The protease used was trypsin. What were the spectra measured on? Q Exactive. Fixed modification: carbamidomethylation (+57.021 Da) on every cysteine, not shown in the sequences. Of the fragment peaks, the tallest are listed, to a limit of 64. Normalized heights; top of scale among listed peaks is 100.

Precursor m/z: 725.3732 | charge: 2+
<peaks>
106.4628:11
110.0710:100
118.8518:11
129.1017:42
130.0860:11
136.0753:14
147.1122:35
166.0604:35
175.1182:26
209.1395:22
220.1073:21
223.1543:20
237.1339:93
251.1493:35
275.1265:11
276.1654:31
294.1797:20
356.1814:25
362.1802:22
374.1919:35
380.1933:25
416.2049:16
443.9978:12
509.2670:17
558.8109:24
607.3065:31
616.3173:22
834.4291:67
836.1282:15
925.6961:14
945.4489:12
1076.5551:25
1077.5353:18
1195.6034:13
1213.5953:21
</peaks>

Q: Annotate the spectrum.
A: 110.0710 (H immonium); 129.1017 (y1-H2O); 130.0860 (y1-NH3); 147.1122 (y1); 209.1395 (a2); 223.1543 (int(HL-CO)); 237.1339 (b2); 251.1493 (int(HL)); 294.1797 (y2); 356.1814 (b3-H2O); 362.1802 (int(HLE-H2O)); 374.1919 (b3); 380.1933 (int(HLE)); 509.2670 (y5); 607.3065 (y11^2); 616.3173 (b5); 834.4291 (y8); 1076.5551 (y10); 1195.6034 (y11-H2O)

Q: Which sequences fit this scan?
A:
1) VHHLEPEVGGTFK: almost certain

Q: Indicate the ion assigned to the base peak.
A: Identity of m/z 110.0710: H immonium - the immonium ion of histidine.

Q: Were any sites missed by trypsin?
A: Zero.

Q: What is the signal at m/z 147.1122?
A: The peak at m/z 147.1122 is y1: the last residue (K), charge 1+.

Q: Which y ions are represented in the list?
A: y1, y2, y5, y8, y10 and y11.